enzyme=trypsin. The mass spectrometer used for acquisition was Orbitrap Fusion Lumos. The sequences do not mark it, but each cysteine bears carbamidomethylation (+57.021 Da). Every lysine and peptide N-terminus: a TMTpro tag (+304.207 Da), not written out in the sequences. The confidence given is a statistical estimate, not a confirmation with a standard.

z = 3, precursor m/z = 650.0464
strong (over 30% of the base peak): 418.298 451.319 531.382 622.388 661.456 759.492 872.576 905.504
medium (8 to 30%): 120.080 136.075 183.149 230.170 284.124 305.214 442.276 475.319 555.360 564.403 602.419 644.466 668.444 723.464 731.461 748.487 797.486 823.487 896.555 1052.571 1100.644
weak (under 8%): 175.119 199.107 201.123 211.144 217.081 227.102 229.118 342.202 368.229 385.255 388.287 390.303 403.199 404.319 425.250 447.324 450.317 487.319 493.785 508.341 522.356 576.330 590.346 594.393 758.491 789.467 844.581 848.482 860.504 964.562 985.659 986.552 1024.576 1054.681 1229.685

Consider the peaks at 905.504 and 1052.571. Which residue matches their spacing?
For a gap of 147.067, the match is phenylalanine (F), with residue mass 147.068.

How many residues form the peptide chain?
Its length is 15 residues.

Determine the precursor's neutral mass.
1947.117 Da, where the mass equals 3 times (m/z − 1.00728).

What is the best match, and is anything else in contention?
GIFPEGFVELLGPLR
Posterior probability: 0.95
Alternatives: nothing close

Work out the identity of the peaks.
Imm-F = 120.080; y1 = 175.119; PEG internal = 284.124; intact tag = 305.214; VEL internal = 342.202; y3-NH3 = 368.229; y3 = 385.255; y4-NH3 = 425.250; y4 = 442.276; a2 = 447.324; b2 = 475.319; y5 = 555.360; a3 = 594.393; b3 = 622.388; y6 = 668.444; y7 = 797.486; b5 = 848.482; y8 = 896.555; b6 = 905.504; a7 = 1024.576; b7 = 1052.571; y10 = 1100.644; y11 = 1229.685
Likely co-fragmented peptide: IILDLISESPIK, charge 3, m/z 650.41; its peaks: y1 = 451.319; b2 = 531.382; y2 = 564.403; b3 = 644.466; y3 = 661.456; y4 = 748.487; b4 = 759.492; b5 = 872.576; y6 = 964.562; b6 = 985.659